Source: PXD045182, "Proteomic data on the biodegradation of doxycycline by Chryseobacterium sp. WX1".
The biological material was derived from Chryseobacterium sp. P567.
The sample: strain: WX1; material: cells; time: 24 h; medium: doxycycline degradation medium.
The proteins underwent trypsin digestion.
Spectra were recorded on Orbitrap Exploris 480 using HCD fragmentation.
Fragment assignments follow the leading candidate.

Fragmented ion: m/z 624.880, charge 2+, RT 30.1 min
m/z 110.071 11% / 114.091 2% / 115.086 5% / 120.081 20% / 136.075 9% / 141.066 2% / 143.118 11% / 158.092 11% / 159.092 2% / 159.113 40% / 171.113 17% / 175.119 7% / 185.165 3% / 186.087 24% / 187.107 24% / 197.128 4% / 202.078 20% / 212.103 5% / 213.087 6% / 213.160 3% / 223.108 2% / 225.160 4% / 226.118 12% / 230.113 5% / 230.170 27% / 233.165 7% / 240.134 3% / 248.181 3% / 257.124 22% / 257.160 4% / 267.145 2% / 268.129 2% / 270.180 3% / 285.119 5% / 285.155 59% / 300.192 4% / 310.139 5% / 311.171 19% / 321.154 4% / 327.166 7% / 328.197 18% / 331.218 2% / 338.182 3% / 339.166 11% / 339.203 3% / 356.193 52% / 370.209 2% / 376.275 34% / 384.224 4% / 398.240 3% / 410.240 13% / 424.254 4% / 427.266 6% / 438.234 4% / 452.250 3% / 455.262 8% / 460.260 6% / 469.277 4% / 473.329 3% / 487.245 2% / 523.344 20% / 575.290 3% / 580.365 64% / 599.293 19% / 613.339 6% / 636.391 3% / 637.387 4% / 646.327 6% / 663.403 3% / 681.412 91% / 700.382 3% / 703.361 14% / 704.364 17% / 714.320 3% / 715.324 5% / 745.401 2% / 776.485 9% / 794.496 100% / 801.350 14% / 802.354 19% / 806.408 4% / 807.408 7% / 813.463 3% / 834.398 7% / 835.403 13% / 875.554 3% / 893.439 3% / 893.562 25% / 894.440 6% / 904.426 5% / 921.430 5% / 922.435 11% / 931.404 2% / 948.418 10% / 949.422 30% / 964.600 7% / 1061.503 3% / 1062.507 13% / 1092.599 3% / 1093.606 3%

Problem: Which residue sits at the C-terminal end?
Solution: K (lysine).

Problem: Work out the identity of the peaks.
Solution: [(376.275, "y1+ +K(+229.16)"), (523.344, "y2+ +F"), (580.365, "y3+ +G"), (681.412, "y4+ +T"), (794.496, "y5+ +L"), (893.562, "y6+ +V"), (964.600, "y7+ +A"), (171.113, "b2+ +VA"), (285.155, "b3+ +N"), (356.193, "b4+ +A"), (455.262, "b5+ +V"), (663.403, "y4-H2O+"), (776.485, "y5-H2O+"), (875.554, "y6-H2O+"), (267.145, "b3-H2O+"), (268.129, "b3-NH3+"), (338.182, "b4-H2O+"), (339.166, "b4-NH3+"), (438.234, "b5-NH3+"), (143.118, "a2+"), (257.160, "a3+"), (328.197, "a4+"), (427.266, "a5+"), (158.092, "AN-CO internal"), (185.165, "VL-CO internal"), (186.087, "AN internal"), (213.160, "VL internal"), (257.124, "ANA internal"), (398.240, "NAVL internal"), (120.081, "imm F"), (230.170, "whole tag")]

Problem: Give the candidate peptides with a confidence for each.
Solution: VANAVLTGFK(+229.16)
Estimated probability: 0.99
Lower-ranked matches: none

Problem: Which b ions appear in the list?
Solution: b2, b3, b4 and b5.

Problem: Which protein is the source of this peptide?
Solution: Succinate CoA transferase (EG352_20265, A0AAD0YZE8, Chryseobacterium indologenes), residues 266 to 275 (not unique: other genes encoding it, 1).

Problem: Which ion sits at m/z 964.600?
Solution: You are looking at y7+ at m/z 964.600, which corresponds to the last 7 residues (AVLTGFK), charge 1+.

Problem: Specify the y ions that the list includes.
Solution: y1, y2, y3, y4, y5, y6 and y7.